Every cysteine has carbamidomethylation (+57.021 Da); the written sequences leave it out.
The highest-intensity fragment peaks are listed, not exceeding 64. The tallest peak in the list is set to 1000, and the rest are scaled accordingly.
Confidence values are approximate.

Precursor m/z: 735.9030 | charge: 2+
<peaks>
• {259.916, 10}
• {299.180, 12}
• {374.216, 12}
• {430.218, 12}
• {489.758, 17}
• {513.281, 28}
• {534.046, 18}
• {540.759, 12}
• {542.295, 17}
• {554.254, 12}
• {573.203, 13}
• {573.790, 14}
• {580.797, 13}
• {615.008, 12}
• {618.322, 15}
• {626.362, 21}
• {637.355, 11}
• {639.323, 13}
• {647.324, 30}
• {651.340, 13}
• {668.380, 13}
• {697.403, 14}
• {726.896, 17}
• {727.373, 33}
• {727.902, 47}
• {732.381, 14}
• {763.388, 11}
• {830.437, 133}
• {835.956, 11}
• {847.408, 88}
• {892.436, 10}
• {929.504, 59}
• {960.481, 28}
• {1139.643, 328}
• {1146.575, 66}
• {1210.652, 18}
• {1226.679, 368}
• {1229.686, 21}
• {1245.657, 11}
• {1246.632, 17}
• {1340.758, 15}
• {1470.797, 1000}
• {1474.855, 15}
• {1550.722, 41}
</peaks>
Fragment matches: 830.437 -> y(6), 929.504 -> y(7), 1139.643 -> y(9), 1226.679 -> y(10), 542.295 -> b(5), 513.281 -> y(8)-NH3(2+), 726.896 -> precursor-H2O(2+), 1470.797 -> precursor
Possible sequences: {"MLSPLVKDWAPK[hydroxyisobutyryl]": "25%", "MLSPLVK[hydroxyisobutyryl]DWAPK": "15%"}
Localization is not certain.

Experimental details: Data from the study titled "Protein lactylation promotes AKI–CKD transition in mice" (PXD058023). The sample comes from Mus musculus. The proteins were cleaved with trypsin. Mass spectrometer used: timsTOF Pro. Fragment peaks have been charge-reduced to 1+ wherever their charge could be determined.